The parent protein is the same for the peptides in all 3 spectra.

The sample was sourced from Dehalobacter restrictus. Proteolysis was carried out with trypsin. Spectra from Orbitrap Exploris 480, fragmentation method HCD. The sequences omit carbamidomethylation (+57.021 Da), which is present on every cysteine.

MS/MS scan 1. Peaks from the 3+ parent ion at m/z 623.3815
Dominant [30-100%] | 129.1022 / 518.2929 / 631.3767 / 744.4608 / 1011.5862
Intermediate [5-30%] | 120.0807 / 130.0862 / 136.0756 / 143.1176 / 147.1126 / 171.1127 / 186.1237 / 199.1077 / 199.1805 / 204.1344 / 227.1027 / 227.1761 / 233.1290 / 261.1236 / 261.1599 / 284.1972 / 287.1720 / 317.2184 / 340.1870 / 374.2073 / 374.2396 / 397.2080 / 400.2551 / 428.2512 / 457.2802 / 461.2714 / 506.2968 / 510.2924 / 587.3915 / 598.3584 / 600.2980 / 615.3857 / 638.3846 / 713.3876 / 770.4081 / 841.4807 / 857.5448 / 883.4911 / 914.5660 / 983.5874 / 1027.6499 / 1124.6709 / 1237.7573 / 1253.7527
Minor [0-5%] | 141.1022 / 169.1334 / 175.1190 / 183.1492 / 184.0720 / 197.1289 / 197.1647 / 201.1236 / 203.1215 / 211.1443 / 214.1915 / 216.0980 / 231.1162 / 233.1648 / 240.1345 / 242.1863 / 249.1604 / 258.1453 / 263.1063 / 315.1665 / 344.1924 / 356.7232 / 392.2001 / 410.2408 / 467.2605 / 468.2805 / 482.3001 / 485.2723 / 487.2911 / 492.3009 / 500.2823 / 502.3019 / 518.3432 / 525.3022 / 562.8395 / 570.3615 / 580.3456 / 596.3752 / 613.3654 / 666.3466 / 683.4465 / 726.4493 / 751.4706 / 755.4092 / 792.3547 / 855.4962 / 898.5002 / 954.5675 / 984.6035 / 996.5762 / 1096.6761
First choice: KIPYIPELGIILGSGLGK
Confidence: 0.99
Interpreted peaks: y1-H2O 129.1022, y1-NH3 130.0862, imm(Y) 136.0756, int LG-CO 143.1176, y1 147.1126, int LG 171.1127, int IP-CO 183.1492, y2-H2O 186.1237, int PE-CO 199.1077, int II-CO 199.1805, y2 204.1344, int IP 211.1443, a2 214.1915, int PE 227.1027, int II 227.1761, int PY-CO 233.1290, int LGS-H2O 240.1345, b2 242.1863, int LGS 258.1453, int PY 261.1236, int LGI 284.1972, int LGSG 315.1665, y3 317.2184, int IPE 340.1870, b6++ 356.7232, int IPY 374.2073, y4 374.2396, int PELG 397.2080, y5 461.2714, b4-NH3 485.2723, int IPYI 487.2911, y6-H2O 500.2823, b4 502.3019, b9++ 506.2968, int PELGI 510.2924, y6 518.2929, b10++ 562.8395, a5 587.3915, b5-NH3 598.3584, int PYIPE 600.2980, y7-H2O 613.3654, b5 615.3857, y7 631.3767, int PYIPEL 713.3876, y8-H2O 726.4493, y8 744.4608, b7 841.4807, y9 857.5448, y10 914.5660, b8 954.5675, a9 983.5874, b9 1011.5862, y11 1027.6499, a10 1096.6761, b10 1124.6709, b11 1237.7573, y13 1253.7527

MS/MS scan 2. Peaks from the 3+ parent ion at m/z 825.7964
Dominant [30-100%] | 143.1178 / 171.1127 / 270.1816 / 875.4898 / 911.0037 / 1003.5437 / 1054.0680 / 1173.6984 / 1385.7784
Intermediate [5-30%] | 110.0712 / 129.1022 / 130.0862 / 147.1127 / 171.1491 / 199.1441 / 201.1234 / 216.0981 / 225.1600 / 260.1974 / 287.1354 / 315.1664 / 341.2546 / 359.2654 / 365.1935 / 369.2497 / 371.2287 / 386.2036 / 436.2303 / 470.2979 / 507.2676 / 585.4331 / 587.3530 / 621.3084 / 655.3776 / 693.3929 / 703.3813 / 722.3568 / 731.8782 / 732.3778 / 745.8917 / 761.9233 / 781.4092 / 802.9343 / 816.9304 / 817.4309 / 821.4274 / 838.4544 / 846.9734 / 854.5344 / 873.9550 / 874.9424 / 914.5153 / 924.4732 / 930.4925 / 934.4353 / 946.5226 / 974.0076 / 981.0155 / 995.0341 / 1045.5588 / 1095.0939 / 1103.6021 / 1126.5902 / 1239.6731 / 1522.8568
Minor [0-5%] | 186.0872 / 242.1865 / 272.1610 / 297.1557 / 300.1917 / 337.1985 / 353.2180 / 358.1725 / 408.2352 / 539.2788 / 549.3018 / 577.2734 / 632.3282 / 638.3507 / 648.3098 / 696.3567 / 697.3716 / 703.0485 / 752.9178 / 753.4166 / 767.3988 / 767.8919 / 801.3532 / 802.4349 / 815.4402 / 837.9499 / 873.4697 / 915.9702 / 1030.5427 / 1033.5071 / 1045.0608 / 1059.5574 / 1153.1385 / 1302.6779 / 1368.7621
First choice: GLVVTNAAGGIHPDYRPGDLIVIK
Confidence: 0.99
Interpreted peaks: imm(H) 110.0712, y1-H2O 129.1022, y1-NH3 130.0862, a2 143.1178, y1 147.1127, b2 171.1127, int VV-CO 171.1491, int NA 186.0872, int VV 199.1441, int VT 201.1234, int TN 216.0981, a3 242.1865, y2 260.1974, b3 270.1816, int TNA 287.1354, int VTN-H2O 297.1557, int VVT 300.1917, int VTN 315.1664, y3-H2O 341.2546, int TNAA 358.1725, y3 359.2654, int GGIH 365.1935, b4 369.2497, int VTNA 386.2036, b5 470.2979, y5 585.4331, y10++ 587.3530, b7-NH3 638.3507, b7 655.3776, y12++ 693.3929, y13-H2O++ 752.9178, y13-H2O++ 13C 753.4166, y13++ 761.9233, y15-NH3++ 838.4544, y15++ 846.9734, y8 854.5344, y16++ 875.4898, y17++ 911.0037, y18++ 946.5226, y19-NH3++ 995.0341, y19++ 1003.5437, y20-H2O++ 1045.0608, y20-NH3++ 1045.5588, y20++ 1054.0680, y21-NH3++ 1095.0939, y21++ 1103.6021, y22++ 1153.1385, y10 1173.6984, b14 1302.6779, y12-NH3 1368.7621, y12 1385.7784

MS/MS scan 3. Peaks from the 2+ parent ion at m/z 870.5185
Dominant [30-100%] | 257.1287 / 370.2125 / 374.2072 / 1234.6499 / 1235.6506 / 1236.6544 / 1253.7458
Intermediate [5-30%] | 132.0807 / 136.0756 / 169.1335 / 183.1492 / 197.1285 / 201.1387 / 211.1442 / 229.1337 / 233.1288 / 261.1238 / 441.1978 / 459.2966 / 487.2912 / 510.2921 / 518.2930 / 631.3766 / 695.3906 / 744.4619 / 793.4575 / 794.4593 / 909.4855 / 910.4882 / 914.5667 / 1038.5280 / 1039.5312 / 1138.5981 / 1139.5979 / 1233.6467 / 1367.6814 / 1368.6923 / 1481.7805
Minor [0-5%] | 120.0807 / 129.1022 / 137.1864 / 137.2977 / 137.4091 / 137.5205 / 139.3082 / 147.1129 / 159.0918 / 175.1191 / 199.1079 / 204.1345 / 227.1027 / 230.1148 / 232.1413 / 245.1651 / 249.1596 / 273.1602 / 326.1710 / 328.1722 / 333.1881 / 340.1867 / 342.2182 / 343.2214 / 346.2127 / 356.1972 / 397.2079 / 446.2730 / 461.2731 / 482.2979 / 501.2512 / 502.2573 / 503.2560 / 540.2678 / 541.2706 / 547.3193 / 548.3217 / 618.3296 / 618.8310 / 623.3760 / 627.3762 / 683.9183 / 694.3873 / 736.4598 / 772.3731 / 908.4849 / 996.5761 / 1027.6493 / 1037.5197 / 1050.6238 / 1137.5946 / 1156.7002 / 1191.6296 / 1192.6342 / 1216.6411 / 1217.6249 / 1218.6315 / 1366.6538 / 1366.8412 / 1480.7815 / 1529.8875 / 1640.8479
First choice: IPYIPELGIILGSGLGK
Confidence: 0.99
Interpreted peaks: y1-H2O 129.1022, imm(Y) 136.0756, y1 147.1129, a2 183.1492, y2 204.1345, b2 211.1442, int IPE 340.1867, a3 346.2127, b3-H2O 356.1972, b3 374.2072, int PELG 397.2079, a4 459.2966, y5 461.2731, b4 487.2912, int PELGI 510.2921, y6 518.2930, int PELGII 623.3760, y13++ 627.3762, y7 631.3766, y14++ 683.9183, y8 744.4619, y10 914.5667, b9 996.5761, y11 1027.6493, y12 1156.7002, y13 1253.7458, y14 1366.8412, y15 1529.8875

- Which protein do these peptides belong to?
  Purine nucleoside phosphorylase (GQ588_07020, A0A857DGG7).

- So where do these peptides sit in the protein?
  KIPYIPELGIILGSGLGK (21-38), IPYIPELGIILGSGLGK (22-38), GLVVTNAAGGIHPDYRPGDLIVIK (111-134).

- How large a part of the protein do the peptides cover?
  Covered: 42 of 277 residues = 15%.